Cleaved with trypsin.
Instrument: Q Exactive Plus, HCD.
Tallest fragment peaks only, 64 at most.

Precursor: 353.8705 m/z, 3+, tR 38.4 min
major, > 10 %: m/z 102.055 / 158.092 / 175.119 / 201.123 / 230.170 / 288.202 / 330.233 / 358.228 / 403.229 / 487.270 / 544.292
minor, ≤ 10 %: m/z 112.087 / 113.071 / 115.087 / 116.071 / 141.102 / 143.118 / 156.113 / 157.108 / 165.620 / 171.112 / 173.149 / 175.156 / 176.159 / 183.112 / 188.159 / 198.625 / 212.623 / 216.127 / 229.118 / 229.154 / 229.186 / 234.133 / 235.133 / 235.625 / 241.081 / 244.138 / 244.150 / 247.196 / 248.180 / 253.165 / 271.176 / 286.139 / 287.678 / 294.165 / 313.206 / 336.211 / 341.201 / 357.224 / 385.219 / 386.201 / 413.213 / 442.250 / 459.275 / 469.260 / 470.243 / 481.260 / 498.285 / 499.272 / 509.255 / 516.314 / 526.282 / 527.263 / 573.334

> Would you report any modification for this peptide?
Yes. What should be reported: a TMT 6/10/11-plex tag on the N-terminus.

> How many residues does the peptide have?
The peptide is 7 residues long.

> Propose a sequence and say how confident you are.
[TMT6plex]-QEGLDLR 0.99

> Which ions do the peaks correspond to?
immonium E	102.055
immonium R-NH3	112.087
int(GL-CO)	143.118
y1-H2O	157.108
y1-NH3	158.092
int(GL)	171.112
y1	175.119
int(LD-CO)	201.123
int(LD)	229.118
cleaved tag	230.170
y2-NH3	271.176
int(GLD)	286.139
y2	288.202
a1	330.233
b1	358.228
y3-H2O	385.219
y3-NH3	386.201
y3	403.229
a2	459.275
b2-H2O	469.260
b2-NH3	470.243
b2	487.270
y4	516.314
b3-H2O	526.282
b3-NH3	527.263
b3	544.292
y5	573.334

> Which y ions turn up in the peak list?
y1, y2, y3, y4 and y5.